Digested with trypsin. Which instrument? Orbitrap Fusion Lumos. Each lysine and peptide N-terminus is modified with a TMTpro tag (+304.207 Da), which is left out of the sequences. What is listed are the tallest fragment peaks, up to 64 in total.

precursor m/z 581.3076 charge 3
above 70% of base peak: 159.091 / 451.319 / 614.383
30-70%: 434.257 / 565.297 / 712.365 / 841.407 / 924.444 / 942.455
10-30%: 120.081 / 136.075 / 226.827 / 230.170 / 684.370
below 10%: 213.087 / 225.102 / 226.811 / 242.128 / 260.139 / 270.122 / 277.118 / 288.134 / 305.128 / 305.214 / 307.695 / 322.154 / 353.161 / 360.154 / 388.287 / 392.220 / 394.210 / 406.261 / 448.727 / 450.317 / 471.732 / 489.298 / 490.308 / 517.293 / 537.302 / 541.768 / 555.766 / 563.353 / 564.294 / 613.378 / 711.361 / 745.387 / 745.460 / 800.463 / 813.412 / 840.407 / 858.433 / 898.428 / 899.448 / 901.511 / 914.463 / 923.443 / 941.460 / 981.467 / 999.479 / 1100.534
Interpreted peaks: y1 (451.319) | y2 (614.383) | y2^2 (307.695) | y3 (800.463) | y4 (901.511) | b1 (434.257) | b2 (565.297) | b3 (712.365) | b4 (841.407) | b5 (942.455) | y3-NH3^2 (392.220) | b5-H2O (924.444) | a1 (406.261) | a2 (537.302) | a3 (684.370) | a4 (813.412) | a5 (914.463) | internal-TW-CO (260.139) | internal-TW-H2O (270.122) | internal-FE (277.118) | internal-TW (288.134) | F immonium (120.081) | Y immonium (136.075) | W immonium (159.091) | tag ion (305.214)
Proposed peptide: EMFETWYK - almost certain, 99%
Modified residues: only the fixed ones; Calculated mass: 1740.9042 Da; Precursor error: -1.9 ppm; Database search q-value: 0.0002; Residues whose order the peaks leave open: none